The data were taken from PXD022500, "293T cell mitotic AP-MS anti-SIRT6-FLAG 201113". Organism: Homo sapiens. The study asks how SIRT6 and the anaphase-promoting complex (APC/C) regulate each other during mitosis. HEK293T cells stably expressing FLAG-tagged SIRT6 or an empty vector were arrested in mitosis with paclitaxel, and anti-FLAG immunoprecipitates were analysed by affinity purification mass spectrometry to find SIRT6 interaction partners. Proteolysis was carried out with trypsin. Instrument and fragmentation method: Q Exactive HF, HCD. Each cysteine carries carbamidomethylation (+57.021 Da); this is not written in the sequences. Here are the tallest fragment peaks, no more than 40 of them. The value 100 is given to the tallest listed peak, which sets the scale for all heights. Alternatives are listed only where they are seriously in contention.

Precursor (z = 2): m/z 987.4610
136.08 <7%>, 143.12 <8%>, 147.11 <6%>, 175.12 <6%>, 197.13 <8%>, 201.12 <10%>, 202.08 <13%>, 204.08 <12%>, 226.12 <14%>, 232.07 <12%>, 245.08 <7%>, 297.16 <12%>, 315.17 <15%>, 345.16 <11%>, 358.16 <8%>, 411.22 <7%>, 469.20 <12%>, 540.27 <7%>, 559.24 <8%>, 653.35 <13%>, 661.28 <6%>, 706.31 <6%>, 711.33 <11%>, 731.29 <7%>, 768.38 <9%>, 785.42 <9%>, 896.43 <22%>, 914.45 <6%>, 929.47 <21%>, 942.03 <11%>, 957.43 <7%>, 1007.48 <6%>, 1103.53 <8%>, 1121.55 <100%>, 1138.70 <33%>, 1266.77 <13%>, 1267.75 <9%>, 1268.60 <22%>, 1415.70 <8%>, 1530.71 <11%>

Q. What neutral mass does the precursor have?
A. First m/z − 1.00728, then × 2: 1972.907 Da.

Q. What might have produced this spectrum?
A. NSLEDFFPQGADLETYK - firm

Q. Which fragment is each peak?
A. y1 at 147.11 | y3 at 411.22 | y4 at 540.27 | y5 at 653.35 | y6 at 768.38 | y8 at 896.43 | y10 at 1121.55 | y12 at 1415.70 | y13 at 1530.71 | b2 at 202.08 | b3 at 315.17 | b5 at 559.24 | b6 at 706.31 | y10-H2O at 1103.53 | b3-H2O at 297.16 | internal SL at 201.12 | internal PQ at 226.12 | internal ED at 245.08 | internal LED at 358.16 | internal PQGAD at 469.20 | imm(Y) at 136.08

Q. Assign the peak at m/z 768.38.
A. What appears at m/z 768.38 is y6, namely the last 6 residues (DLETYK), charge 1+.

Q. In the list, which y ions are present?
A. y1, y3, y4, y5, y6, y8, y10, y12 and y13.